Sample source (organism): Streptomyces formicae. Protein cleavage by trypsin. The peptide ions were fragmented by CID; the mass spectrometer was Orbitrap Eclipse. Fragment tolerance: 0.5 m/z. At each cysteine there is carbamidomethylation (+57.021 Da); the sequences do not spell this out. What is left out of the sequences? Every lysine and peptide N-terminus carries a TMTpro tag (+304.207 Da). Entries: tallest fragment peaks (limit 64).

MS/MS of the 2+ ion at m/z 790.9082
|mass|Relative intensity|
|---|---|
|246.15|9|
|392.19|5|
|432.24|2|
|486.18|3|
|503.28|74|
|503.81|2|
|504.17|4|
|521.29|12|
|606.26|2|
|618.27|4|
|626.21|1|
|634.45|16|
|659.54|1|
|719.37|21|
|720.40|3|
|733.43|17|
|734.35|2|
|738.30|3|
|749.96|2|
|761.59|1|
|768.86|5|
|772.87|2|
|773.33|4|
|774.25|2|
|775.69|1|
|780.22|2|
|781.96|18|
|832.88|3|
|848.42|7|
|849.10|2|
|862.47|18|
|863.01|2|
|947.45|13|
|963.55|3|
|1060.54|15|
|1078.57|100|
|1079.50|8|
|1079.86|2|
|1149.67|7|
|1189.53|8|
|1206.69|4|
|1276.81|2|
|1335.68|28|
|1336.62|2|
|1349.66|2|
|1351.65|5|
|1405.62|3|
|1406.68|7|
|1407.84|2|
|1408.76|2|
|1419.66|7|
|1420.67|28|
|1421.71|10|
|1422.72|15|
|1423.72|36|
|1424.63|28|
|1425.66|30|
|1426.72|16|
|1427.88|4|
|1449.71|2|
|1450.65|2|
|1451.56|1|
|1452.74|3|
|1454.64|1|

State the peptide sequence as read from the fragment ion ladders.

The precursor is at m/z 790.9082, its charge is 2+, and its neutral mass is 1579.802 Da.

y series, C-terminal end first, starting from the mass of water plus a proton (19.018):
y2 246.15: +227.13 = a gap consistent with A + R, or L/I + N, or Q + V
y? 432.24: +186.09 = a gap consistent with W, or A + D, or E + G, or S + V
y? 503.28: +71.04 = A
y? 618.27: +114.99 = D
y? 719.37: +101.10 = T
y? 848.42: +129.05 = E
y? 947.45: +99.03 = V
y? 1060.54: +113.09 = L/I
y? 1189.53: +128.99 = E
From the last y ion to the intact peptide (MH+): 391.28 = S with the terminal +304.21

We read the b series from the N-terminus, starting from a proton (1.007):
b1 392.19: +391.18 = S with the terminal +304.21
b2 521.29: +129.10 = E
b3 634.45: +113.16 = L/I
b4 733.43: +98.98 = V
b5 862.47: +129.04 = E
b6 963.55: +101.08 = T
b7 1078.57: +115.02 = D
b8 1149.67: +71.10 = A
b9 1206.69: +57.02 = G
b10 1335.68: +128.99 = E
b11 1406.68: +71.00 = A
Last b ion to MH+ minus water: 156.12 = R

Spectrum assigned to SEIVETDAGEAR (calc. 1579.801 Da). The ladders do not distinguish L from I.

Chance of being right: 0.99
Peak annotations: {"246.15": "y2", "392.19": "b1", "432.24": "y4", "486.18": "y5-17", "503.28": "y5", "521.29": "b2", "618.27": "y6", "634.45": "b3", "719.37": "y7", "720.40": "y7 isotope", "733.43": "b4", "734.35": "b4 isotope", "781.96": "parent-18^2", "848.42": "y8", "862.47": "b5", "947.45": "y9", "963.55": "b6", "1060.54": "y10", "1078.57": "b7", "1079.50": "b7 isotope", "1149.67": "b8", "1189.53": "y11", "1206.69": "b9", "1335.68": "b10", "1336.62": "b10 isotope", "1406.68": "b11", "1407.84": "b11 isotope"}